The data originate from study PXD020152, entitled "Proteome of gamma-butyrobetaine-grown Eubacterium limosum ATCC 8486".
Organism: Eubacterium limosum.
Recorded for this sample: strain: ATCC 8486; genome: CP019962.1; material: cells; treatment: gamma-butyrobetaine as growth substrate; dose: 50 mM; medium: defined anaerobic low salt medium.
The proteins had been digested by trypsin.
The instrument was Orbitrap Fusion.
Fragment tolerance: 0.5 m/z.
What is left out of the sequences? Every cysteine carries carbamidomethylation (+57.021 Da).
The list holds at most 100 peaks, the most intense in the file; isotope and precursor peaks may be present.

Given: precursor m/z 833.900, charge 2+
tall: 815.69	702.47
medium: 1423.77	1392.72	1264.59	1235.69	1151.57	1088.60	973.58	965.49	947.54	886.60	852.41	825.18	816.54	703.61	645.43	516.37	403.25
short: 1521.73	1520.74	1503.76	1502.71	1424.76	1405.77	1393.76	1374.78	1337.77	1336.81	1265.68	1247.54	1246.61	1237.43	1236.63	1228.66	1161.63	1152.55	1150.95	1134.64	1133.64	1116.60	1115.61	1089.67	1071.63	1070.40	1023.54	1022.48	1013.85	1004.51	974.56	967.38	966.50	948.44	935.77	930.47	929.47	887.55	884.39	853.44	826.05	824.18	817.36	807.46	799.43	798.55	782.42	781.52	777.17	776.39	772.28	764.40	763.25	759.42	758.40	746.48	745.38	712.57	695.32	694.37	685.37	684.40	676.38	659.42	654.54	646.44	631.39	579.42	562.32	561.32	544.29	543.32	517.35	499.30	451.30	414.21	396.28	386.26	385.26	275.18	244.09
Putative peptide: DQSTFDSALGELQQK
Confidence: 99%
Lower-ranked matches: none
Molecular formula: C70H111N19O28
Theoretical neutral mass: 1665.7846 Da
Intensity explained: 83%
Neutral mass: 1665.785 Da
Ion assignments: y6 702.47; y7 815.69; y4 516.37; y7 iso1 816.54; b9 965.49; y10 1088.60; p-18(2+) 825.18; y6 iso1 703.61; b11 1151.57; b12 1264.59; y9 973.58; y11 1235.69; b9-18 947.54; y8 886.60; y5 645.43; b13 1392.72; y3 403.25; y13 1423.77; b8 852.41; b6 694.37; y13 iso1 1424.76; y11 iso1 1236.63; b12-18 1246.61; y10 iso1 1089.67; b14 1520.74; y13(2+) 712.57; y12 1336.81; y3-17 386.26; b12 iso1 1265.68; b10 1022.48; b13 iso1 1393.76; b9 iso1 966.50; b5-18 561.32; y9 iso1 974.56; b11 iso1 1152.55; b4-18 414.21; y3-18 385.26; y4 iso1 517.35; y12 iso1 1337.77; b8 iso1 853.44; b14 iso1 1521.73; y2 275.18; b10-18 1004.51; b5 579.42; y8 iso1 887.55; y5 iso1 646.44; b13-18 1374.78; y7-17 798.55; b14-17 1503.76; b6 iso1 695.32; y6-17 685.37; b14-18 1502.71; b6-18 676.38; y4-17 499.30; y6-18 684.40; b10 iso1 1023.54; y13-18 1405.77; b2 244.09